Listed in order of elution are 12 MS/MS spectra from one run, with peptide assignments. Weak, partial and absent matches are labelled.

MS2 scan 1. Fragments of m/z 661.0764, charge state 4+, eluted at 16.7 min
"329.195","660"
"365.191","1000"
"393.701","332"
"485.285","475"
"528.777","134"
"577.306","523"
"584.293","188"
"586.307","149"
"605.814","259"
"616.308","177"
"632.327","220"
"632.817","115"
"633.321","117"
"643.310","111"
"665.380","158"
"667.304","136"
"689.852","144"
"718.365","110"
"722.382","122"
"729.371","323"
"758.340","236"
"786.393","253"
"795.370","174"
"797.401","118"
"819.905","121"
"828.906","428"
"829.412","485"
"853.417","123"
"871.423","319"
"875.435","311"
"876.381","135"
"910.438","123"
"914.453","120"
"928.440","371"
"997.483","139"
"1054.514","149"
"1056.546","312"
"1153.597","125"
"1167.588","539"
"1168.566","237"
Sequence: GEGGPP[Oxidation]GVAGPP[Oxidation]GGSGPAGPP[Oxidation]GP[Oxidation]QGVKGER [35%]
Explained peaks: 528.777 is y10^2, 577.306 is y11^2, 605.814 is y12^2, 616.308 is y20^3, 632.327 is y13-H2O^2, 632.817 is y13-NH3^2, 633.321 is y13-NH3^2+i, 667.304 is b8, 689.852 is y14^2, 718.365 is y15^2, 795.370 is b10, 875.435 is y19^2, 1056.546 is y10, 1153.597 is y11

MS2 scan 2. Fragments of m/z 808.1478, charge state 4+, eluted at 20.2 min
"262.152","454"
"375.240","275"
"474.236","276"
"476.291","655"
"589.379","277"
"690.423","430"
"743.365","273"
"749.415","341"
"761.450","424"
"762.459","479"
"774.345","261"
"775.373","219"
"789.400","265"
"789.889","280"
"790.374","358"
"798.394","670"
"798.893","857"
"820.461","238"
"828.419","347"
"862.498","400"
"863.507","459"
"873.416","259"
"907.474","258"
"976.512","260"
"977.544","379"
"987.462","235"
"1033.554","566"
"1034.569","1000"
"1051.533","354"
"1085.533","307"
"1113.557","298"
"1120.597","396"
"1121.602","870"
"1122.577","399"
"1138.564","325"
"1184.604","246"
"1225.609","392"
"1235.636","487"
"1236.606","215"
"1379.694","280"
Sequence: unassigned

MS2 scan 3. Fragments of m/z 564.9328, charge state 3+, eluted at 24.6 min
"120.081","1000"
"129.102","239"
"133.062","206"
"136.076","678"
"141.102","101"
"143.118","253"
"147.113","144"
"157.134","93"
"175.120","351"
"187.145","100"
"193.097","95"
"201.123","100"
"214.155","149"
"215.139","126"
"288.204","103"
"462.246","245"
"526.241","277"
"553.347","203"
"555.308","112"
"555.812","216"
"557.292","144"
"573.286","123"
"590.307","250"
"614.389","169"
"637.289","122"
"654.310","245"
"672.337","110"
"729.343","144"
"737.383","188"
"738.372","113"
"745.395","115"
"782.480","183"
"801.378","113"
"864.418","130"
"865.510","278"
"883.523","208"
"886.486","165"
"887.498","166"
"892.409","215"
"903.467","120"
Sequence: GIK[Methyl]DEDGYFQFM[Oxidation]GR [25%]; or GIKDE[Methyl]DGYFQFM[Oxidation]GR [5%]; or GIKD[Methyl]EDGYFQFM[Oxidation]GR [5%]
Explained peaks, taking the likeliest candidate: 120.081 is Imm-F, 136.076 is Imm-Y, 143.118 is a2, 175.120 is y1, 462.246 is y4-CH4SO, 526.241 is y4, 557.292 is b5, 590.307 is y5-CH4SO, 654.310 is y5, 729.343 is b7, 801.378 is y6, 864.418 is a8, 892.409 is b8

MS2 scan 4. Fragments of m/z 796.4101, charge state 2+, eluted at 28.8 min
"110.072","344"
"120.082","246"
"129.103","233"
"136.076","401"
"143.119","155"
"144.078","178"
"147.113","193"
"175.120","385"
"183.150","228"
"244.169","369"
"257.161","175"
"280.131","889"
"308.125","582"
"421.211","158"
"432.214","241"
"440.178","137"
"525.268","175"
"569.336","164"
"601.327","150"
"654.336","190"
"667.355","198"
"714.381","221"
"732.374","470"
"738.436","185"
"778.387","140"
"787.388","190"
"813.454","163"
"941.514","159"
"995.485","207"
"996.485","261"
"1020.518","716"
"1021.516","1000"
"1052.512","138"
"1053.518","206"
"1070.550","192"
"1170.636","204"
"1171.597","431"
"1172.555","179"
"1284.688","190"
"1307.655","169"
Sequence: [Carbamidomethyl]-SYLTEQVNQDLPK [50%]
Explained peaks: 129.103 is y1-H2O, 136.076 is Imm-Y, 147.113 is y1, 244.169 is y2, 280.131 is a2, 308.125 is b2, 421.211 is b3, 714.381 is y6, 787.388 is precursor-H2O^2, 813.454 is y7, 941.514 is y8, 1053.518 is y9-NH3, 1070.550 is y9, 1171.597 is y10, 1284.688 is y11

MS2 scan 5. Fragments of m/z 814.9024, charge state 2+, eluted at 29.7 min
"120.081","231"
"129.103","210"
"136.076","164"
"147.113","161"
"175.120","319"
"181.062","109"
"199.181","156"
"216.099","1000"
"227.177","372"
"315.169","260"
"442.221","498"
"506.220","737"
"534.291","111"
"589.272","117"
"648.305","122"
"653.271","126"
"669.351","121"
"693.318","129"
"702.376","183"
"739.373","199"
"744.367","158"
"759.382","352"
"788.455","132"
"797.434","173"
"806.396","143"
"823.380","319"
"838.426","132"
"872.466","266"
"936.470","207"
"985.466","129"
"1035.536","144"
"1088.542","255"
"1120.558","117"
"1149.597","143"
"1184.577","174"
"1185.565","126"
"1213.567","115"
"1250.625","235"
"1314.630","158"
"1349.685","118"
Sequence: SQVTNYLGIEW[Oxidation]M[Oxidation]R [50%]
Explained peaks: 136.076 is Imm-Y, 175.120 is y1, 216.099 is b2, 315.169 is b3, 506.220 is y3-H2O, 589.272 is y4-CH4SO, 653.271 is y4, 693.318 is b6, 759.382 is y6-CH4SO, 806.396 is b7, 823.380 is y6, 872.466 is y7-CH4SO, 936.470 is y7, 1035.536 is y8-CH4SO, 1088.542 is b10-NH3, 1213.567 is y9, 1250.625 is y10-CH4SO, 1314.630 is y10, 1349.685 is y11-CH4SO

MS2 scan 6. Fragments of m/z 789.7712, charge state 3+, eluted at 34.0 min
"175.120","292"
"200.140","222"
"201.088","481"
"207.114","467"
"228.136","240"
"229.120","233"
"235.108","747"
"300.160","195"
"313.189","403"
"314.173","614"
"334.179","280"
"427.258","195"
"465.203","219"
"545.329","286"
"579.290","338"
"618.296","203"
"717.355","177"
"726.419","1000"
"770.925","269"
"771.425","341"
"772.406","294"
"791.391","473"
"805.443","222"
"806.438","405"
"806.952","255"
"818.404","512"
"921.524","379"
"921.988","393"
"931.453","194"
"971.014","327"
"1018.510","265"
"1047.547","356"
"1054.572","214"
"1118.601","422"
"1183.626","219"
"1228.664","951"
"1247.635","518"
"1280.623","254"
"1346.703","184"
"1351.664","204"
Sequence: AELLVTEAPSKPITVTVE[Carbamidomethyl]EQR [35%]; or AELLVTEAPSKPITVTVEE[Carbamidomethyl]QR [35%]
Explained peaks, taking the likeliest candidate: 175.120 is y1, 201.088 is b2, 313.189 is int PSK, 314.173 is b3, 427.258 is b4, 618.296 is y4, 717.355 is y5, 770.925 is y13^2, 771.425 is y13^2+i, 806.438 is y14^2, 818.404 is y6, 971.014 is y17^2, 1018.510 is y8, 1228.664 is y10

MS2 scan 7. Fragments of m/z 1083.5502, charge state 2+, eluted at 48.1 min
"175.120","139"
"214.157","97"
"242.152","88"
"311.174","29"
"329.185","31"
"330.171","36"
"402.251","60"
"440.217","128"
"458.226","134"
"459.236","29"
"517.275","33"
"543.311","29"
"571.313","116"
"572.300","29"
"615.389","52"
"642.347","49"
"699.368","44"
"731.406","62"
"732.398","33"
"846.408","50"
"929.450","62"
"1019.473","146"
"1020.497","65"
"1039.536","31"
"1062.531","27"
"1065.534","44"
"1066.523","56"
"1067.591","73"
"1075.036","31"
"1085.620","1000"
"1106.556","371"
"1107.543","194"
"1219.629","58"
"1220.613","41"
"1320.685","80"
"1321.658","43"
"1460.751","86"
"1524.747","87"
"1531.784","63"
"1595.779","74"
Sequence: [Carbamidomethyl]-ALSEIAGM[Oxidation]TLPYDTLDQVR [75%]
Explained peaks: 175.120 is y1, 214.157 is a2, 242.152 is b2, 311.174 is b3-H2O, 329.185 is b3, 402.251 is y3, 440.217 is b4-H2O, 458.226 is b4, 517.275 is y4, 571.313 is b5, 642.347 is b6, 699.368 is b7, 731.406 is y6, 846.408 is b8, 929.450 is b9-H2O, 1075.036 is precursor-NH3^2, 1106.556 is y9, 1219.629 is y10, 1320.685 is y11, 1460.751 is y13-CH4SO, 1524.747 is y13, 1531.784 is y14-CH4SO, 1595.779 is y14

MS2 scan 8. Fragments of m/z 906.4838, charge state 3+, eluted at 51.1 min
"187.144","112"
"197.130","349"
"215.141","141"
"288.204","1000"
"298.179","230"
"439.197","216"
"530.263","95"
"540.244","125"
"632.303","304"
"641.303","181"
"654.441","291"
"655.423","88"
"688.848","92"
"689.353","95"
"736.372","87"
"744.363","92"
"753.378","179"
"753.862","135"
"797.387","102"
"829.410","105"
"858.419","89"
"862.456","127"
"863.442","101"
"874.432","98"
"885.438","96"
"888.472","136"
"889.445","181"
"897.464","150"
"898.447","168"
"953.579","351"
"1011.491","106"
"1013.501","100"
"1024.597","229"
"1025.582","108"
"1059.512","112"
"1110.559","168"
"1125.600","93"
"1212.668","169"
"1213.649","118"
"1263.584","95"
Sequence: K[Methyl]TFSHELSDFGLESTAGEIPVVAIR [30%]; or KTFSHE[Methyl]LSDFGLESTAGEIPVVAIR [10%]
Explained peaks, taking the likeliest candidate: 197.130 is int PV, 288.204 is y2, 530.263 is b9^2, 632.303 is b11^2, 654.441 is y6, 688.848 is b12^2, 689.353 is b12^2+i, 744.363 is b6, 753.378 is b13^2, 953.579 is y9, 1024.597 is y10, 1059.512 is b9, 1263.584 is b11

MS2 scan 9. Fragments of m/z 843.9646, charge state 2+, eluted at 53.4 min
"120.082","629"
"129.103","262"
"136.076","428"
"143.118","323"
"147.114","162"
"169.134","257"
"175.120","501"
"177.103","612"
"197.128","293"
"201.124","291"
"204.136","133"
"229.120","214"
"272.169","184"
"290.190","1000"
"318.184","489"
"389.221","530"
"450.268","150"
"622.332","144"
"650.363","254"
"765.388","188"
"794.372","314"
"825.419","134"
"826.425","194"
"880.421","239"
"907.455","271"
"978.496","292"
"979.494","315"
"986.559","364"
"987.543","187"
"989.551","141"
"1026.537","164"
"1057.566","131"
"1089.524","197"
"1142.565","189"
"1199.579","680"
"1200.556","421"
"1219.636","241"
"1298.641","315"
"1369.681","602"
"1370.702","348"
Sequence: LGTPVLQALGDGD[Carbamidomethyl]FVK [30%]
Explained peaks: 120.082 is Imm-F, 129.103 is y1-H2O, 143.118 is a2, 147.114 is y1, 450.268 is b5-H2O, 794.372 is y7, 907.455 is y8, 978.496 is y9, 979.494 is y9+i, 1089.524 is y10-NH3, 1219.636 is y11

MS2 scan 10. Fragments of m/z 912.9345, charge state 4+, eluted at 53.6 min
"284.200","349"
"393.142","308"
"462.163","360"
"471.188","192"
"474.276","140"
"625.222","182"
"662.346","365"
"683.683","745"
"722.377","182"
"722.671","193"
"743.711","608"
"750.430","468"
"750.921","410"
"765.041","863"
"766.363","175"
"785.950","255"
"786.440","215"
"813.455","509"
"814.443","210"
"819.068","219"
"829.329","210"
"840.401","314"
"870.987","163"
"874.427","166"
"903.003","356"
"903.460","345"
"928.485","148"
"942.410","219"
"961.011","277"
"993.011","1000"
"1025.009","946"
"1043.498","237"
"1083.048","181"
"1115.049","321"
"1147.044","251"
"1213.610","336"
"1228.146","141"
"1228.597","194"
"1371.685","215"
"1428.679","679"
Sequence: NDYSYWLSTPEPM[Oxidation]PMSM[Dioxidation]APITGENIRPFISR [20%]; or NDYSYWLSTPEPM[Oxidation]PM[Dioxidation]SMAPITGENIRPFISR [10%]
Explained peaks, taking the likeliest candidate: 393.142 is b3, 462.163 is b4-H2O, 625.222 is b5-H2O, 683.683 is y18^3, 750.430 is y13^2, 765.041 is y20^3, 785.950 is y14^2, 829.329 is b6, 840.401 is y22^3, 942.410 is b7, 1025.009 is y18^2, 1147.044 is y20^2

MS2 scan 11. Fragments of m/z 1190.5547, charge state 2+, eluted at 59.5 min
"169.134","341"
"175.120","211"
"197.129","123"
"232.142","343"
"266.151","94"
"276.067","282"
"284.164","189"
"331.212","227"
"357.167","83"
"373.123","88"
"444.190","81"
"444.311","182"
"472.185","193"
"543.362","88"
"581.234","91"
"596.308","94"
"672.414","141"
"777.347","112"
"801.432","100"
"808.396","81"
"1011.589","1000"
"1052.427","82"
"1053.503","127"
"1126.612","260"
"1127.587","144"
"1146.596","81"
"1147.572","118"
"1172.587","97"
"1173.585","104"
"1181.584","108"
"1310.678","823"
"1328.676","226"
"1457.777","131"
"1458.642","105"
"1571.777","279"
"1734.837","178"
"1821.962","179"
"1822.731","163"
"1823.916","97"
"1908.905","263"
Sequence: DC[Carbamidomethyl]PVSSYNEW[Oxidation]DPLEEVIVGR [90%]
Mods: carbamidomethylation on C2 and oxidation on W10
Chemical formula: C103H154N26O37S
Bond coverage: 13 of 19
Explained peaks: 169.134 is int PV-CO, 175.120 is y1, 197.129 is int PV, 232.142 is y2, 266.151 is int PVS-H2O, 276.067 is b2, 284.164 is int PVS, 331.212 is y3, 373.123 is b3, 444.190 is a4, 472.185 is b4, 543.362 is y5, 672.414 is y6, 1011.589 is y9, 1126.612 is y10, 1310.678 is y11-H2O, 1328.676 is y11, 1571.777 is y13, 1734.837 is y14, 1908.905 is y16

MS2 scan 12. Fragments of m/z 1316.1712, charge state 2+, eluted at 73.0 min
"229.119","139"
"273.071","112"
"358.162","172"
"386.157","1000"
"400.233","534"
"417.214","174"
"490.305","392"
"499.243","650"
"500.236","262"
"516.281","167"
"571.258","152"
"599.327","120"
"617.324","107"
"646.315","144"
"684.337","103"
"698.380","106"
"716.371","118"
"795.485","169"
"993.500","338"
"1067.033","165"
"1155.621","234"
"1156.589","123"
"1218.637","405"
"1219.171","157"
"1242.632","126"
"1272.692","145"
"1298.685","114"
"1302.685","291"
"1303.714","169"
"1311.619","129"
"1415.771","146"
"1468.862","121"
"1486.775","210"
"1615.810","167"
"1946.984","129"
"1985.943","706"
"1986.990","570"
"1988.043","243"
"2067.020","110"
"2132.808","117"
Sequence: [Formyl]-DELLFPSWEALFSGSEGPLKPGAR [35%]
Explained peaks: 273.071 is b2, 358.162 is a3, 386.157 is b3, 400.233 is y4, 499.243 is b4, 646.315 is b5, 684.337 is int PSWEAL, 795.485 is y8, 993.500 is y19^2, 1067.033 is y20^2, 1155.621 is y12, 1302.685 is y13, 1311.619 is b11-H2O, 1415.771 is y14, 1486.775 is y15

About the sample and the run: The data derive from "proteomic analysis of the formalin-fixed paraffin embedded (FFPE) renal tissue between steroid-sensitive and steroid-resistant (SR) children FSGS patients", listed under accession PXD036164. The sample originates from Homo sapiens. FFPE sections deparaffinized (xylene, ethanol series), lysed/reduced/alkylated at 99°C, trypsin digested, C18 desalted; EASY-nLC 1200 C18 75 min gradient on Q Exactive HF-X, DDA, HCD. Sample conditions: material: kidney biopsy, formalin-fixed paraffin-embedded; clinical group: focal segmental glomerulosclerosis (children). Protease used: trypsin. Spectra were acquired by HCD fragmentation.